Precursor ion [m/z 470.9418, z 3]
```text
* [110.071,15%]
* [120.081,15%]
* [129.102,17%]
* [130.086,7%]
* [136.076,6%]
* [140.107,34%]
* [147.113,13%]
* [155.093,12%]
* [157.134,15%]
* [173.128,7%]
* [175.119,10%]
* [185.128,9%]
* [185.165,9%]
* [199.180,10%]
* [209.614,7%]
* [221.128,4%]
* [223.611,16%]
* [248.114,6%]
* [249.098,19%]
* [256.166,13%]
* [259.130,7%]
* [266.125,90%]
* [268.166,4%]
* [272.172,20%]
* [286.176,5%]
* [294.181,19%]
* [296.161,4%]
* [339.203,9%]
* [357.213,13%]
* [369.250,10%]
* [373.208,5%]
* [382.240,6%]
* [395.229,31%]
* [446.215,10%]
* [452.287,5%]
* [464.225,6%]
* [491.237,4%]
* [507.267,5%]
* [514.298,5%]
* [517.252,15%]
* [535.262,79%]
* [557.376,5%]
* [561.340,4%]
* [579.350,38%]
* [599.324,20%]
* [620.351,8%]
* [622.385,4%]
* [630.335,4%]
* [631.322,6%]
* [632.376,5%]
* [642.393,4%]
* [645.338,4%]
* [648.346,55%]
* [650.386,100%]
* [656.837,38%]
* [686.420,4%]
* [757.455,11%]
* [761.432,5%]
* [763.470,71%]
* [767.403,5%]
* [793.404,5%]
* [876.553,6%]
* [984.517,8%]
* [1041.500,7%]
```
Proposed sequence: HQPTAIIAK[Propionyl]TFK
Match confidence: strong, 90%
Alternatives: -
Elemental formula: C66H107N17O17; Calculated mass: 1409.8031 Da; Precursor mass error: +0.3 ppm; Backbone bonds with an ion: 9 of 11; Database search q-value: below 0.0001; Residues the ladder does not order: H1-Q2, P3-T4
What each peak is: imm H at 110.071, imm F at 120.081, y(1)-H2O at 129.102, y(1)-NH3 at 130.086, y(1) at 147.113, int(AI-CO) at 157.134, int(AI) at 185.128, b(4)-H2O++ at 223.611, b(2)-H2O at 248.114, b(2)-NH3 at 249.098, int(AK[Propionyl]) at 256.166, b(5)-H2O++ at 259.130, b(2) at 266.125, int(K[Propionyl]T-H2O) at 268.166, int(K[Propionyl]T) at 286.176, y(2) at 294.181, int(AK[Propionyl]T-H2O) at 339.203, int(AK[Propionyl]T) at 357.213, int(IAK[Propionyl]) at 369.250, y(6)++ at 382.240, y(3) at 395.229, b(4)-H2O at 446.215, b(4) at 464.225, a(5) at 507.267, b(5)-H2O at 517.252, b(5) at 535.262, y(4)-H2O at 561.340, y(4) at 579.350, a(6) at 620.351, b(6)-H2O at 630.335, b(6)-NH3 at 631.322, y(5)-H2O at 632.376, b(6) at 648.346, y(5) at 650.386, b(7) at 761.432, y(6) at 763.470, y(7) at 876.553

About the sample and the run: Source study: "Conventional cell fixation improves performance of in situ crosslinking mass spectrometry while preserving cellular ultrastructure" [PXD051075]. The study's record names Escherichia coli and Homo sapiens. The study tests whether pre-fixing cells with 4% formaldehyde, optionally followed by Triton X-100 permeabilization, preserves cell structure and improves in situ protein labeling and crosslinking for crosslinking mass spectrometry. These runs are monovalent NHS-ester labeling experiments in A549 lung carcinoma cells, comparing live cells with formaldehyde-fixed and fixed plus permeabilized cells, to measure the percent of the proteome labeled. The sample: strain: A549; material: cells; treatment: no fixation; dose: 1 mM labeling reagent; time: 30 min labeling; medium: Ham's F-12K with 10% FBS. Proteolytic enzyme: trypsin. The peptide ions were fragmented by HCD; the mass spectrometer was Orbitrap Eclipse.